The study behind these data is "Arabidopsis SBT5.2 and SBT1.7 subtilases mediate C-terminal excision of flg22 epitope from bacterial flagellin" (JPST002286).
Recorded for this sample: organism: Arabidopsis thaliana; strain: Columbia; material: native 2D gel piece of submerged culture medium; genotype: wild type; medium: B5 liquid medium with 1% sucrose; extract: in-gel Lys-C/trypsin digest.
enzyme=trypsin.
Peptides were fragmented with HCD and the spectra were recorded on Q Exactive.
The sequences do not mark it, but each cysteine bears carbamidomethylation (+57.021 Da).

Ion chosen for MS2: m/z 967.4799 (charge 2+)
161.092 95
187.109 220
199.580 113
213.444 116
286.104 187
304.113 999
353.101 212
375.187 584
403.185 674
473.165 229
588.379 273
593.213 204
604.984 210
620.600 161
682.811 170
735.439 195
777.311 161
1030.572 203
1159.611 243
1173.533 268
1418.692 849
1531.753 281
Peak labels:
588.379 → y5
735.439 → y6 +F
1030.572 → y9 +GTH
1159.611 → y10 +E
1418.692 → y13 +GSD
1531.753 → y14 +I
304.113 → b3 +TSD
403.185 → b4 +V
286.104 → b3-H2O
161.092 → a2
375.187 → a4
What it could be:
1. TSDVIGSDEGTHFTLQVK 0.90
Modified residues: none | Molecular formula: C83H132N22O31 | Monoisotopic mass: 1932.9429 Da | Bond coverage: 7 of 17 | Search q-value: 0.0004 | Order taken from the database: T1-D3, G6-D8, G10-H12, T14-K18